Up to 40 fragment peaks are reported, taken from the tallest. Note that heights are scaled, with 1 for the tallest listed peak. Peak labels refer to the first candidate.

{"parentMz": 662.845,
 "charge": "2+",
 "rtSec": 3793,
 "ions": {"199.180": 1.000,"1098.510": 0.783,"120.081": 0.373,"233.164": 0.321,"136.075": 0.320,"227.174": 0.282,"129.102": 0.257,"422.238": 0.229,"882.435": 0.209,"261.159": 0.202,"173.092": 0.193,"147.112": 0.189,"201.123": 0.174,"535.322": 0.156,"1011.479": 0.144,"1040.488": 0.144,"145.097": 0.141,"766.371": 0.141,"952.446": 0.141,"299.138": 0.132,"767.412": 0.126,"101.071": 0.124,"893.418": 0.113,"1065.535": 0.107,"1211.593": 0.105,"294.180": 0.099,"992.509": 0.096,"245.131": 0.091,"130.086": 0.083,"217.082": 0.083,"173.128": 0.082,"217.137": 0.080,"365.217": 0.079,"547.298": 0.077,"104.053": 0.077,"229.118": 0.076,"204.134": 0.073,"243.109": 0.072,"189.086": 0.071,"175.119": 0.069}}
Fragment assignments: 104.053 is imm(M) | 120.081 is imm(F) | 129.102 is y1-H2O | 130.086 is y1-NH3 | 147.112 is y1 | 173.128 is int. LS-CO | 189.086 is int. SE-CO | 199.180 is a2 | 201.123 is int. LS | 217.082 is int. SE | 217.137 is int. ML-CO | 227.174 is b2 | 245.131 is int. ML | 294.180 is y2 | 365.217 is y3 | 422.238 is y4 | 535.322 is y5 | 767.412 is y7 | 882.435 is y8 | 1011.479 is y9 | 1098.510 is y10 | 1211.593 is y11
Hits:
1. LLSEDTMLGAFK (99%)
Modifications: none | Chemical formula: C59H97N13O19S | Intensity explained: 65% | Backbone bonds with an ion: 10 of 11 | Measured neutral mass: 1323.675 Da

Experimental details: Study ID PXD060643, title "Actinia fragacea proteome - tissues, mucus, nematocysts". The origin of the sample is Actinia fragacea. The digest was prepared with trypsin. MS/MS acquired on Q Exactive HF.